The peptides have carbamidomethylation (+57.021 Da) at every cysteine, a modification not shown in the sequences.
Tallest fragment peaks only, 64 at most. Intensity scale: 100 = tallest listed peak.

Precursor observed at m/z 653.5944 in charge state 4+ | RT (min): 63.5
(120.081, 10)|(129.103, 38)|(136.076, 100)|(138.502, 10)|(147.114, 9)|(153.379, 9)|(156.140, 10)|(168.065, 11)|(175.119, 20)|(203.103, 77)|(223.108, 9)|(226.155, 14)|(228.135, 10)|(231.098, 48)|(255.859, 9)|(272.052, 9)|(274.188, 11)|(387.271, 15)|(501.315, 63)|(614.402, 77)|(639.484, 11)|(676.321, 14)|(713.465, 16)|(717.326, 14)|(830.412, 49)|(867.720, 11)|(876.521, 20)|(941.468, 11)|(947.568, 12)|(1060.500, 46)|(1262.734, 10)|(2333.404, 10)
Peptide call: TEISFRPNDPKSYEAYVLNIVR 90%
Precursor error: +1.6 ppm
Backbone bonds with an ion: 10 of 21
Observed mass: 2610.348 Da
Fragment assignments: 175.119 -> y1+ +R | 274.188 -> y2+ +V | 387.271 -> y3+ +I | 501.315 -> y4+ +N | 614.402 -> y5+ +L | 713.465 -> y6+ +V | 876.521 -> y7+ +Y | 947.568 -> y8+ +A | 231.098 -> b2+ +TE | 1060.500 -> b9+ | 203.103 -> a2+ | 226.155 -> int. PK | 228.135 -> int. LN | 120.081 -> imm. F | 136.076 -> imm. Y

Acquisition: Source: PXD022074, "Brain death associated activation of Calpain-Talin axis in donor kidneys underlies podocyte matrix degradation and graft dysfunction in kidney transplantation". The analysed material came from Homo sapiens. Sample details: run type: fraction series; material: kidney cortex biopsy, pooled; fraction: gel slice 12. Proteins were cut into peptides with trypsin. The instrument was Q Exactive HF.